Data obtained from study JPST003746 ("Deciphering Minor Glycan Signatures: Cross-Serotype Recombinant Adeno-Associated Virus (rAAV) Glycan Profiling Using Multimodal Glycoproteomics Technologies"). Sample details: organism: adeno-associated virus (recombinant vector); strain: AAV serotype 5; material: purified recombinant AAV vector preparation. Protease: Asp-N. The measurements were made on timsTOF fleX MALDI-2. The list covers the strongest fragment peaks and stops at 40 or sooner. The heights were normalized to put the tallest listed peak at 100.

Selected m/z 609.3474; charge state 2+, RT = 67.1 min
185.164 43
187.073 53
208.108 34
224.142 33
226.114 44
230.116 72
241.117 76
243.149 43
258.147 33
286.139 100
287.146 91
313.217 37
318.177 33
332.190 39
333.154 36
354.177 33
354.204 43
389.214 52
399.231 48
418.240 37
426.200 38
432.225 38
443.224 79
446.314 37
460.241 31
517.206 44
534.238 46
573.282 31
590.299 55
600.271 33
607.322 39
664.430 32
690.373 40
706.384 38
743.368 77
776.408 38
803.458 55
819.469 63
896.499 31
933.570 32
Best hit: DAVLLVFANKQ
How sure: 99%
Other candidates: none in contention
Modified residues: none; Formula: C56H92N14O16; Calculated mass: 1216.6816 Da; Explained intensity: 34%; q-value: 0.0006
Marked peaks: y3 at 389.214, y5 at 607.322, y6 at 706.384, y7 at 819.469, b2 at 187.073, b3 at 286.139, b4 at 399.231, y4-17 at 443.224, y5-17 at 590.299, a3 at 258.147, internal-FAN at 333.154, internal-VFAN at 432.225